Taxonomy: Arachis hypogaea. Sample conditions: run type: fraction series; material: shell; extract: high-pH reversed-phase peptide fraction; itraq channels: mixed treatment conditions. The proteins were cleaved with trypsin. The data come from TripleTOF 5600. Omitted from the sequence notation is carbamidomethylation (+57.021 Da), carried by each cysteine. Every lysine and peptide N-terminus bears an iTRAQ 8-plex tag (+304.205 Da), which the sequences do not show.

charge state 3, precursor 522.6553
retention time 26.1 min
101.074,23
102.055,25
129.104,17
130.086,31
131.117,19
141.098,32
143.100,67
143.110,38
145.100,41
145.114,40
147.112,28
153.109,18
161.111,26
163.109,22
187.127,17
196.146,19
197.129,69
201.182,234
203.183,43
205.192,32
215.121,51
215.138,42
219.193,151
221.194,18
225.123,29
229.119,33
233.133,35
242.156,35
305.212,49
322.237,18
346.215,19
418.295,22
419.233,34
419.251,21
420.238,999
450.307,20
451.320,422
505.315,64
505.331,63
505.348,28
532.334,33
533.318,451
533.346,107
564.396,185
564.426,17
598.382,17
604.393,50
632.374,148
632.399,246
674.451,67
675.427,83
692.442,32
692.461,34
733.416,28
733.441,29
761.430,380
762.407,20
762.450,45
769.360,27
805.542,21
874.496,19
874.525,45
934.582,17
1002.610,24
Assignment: DIVELQLK [50%]; or DLVELQIK [50%]
The sequence fits with Ile and with Leu.
Neutral mass: 1564.944 Da
Fragment ions (first sequence): 420.238 b1; 533.318 b2; 451.320 y1; 761.430 b4; 632.399 b3; 564.396 y2; 675.427 y3-NH3; 674.451 y3-H2O; 505.331 a2; 604.393 a3; 305.212 intact tag; 874.525 b5; 692.461 y3; 229.119 internal VE; 733.441 a4; 102.055 immonium E; 1002.610 b6; 805.542 y4; 934.582 y5